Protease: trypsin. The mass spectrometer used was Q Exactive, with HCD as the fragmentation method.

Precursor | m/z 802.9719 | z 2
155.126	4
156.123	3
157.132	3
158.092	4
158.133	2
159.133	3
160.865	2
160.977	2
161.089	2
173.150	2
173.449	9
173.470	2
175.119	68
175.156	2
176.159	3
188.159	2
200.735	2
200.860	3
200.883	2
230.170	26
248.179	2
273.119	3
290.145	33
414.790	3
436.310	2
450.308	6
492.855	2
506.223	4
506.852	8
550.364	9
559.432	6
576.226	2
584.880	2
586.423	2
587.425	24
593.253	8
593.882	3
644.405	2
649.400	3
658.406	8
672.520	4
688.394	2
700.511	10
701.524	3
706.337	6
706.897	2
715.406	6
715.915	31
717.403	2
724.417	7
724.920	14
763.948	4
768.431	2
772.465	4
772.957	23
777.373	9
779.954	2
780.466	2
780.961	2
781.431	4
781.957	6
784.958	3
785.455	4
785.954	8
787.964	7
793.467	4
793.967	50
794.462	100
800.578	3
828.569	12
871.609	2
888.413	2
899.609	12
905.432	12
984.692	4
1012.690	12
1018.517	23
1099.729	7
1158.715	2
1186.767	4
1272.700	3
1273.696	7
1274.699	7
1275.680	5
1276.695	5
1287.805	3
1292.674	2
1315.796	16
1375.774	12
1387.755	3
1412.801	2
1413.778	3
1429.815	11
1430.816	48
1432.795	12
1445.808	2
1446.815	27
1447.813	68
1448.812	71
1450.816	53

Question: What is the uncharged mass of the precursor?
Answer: 1603.929 Da, obtained as 2 × (m/z − 1.00728).

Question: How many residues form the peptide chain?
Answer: 10 residues.

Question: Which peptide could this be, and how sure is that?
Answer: [+229.1629]-K[+229.1629]LQALSSEDR
Match probability: 99%

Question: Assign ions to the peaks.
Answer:
  175.119 y1
  290.145 y2
  506.223 y4
  593.253 y5
  706.337 y6
  777.373 y7
  905.432 y8
  1018.517 y9
  587.425 b1
  700.511 b2
  828.569 b3
  899.609 b4
  1012.690 b5
  506.852 b5 2+
  1099.729 b6
  550.364 b6 2+
  1186.767 b7
  593.882 b7 2+
  1315.796 b8
  658.406 b8 2+
  1430.816 b9
  715.915 b9 2+
  158.092 y1-NH3
  273.119 y2-NH3
  576.226 y5-NH3
  888.413 y8-NH3
  584.880 b7-H2O 2+
  649.400 b8-H2O 2+
  1412.801 b9-H2O
  559.432 a1
  672.520 a2
  800.578 a3
  871.609 a4
  984.692 a5
  1287.805 a8
  793.967 parent-H2O 2+
  794.462 parent-NH3 2+
  230.170 whole tag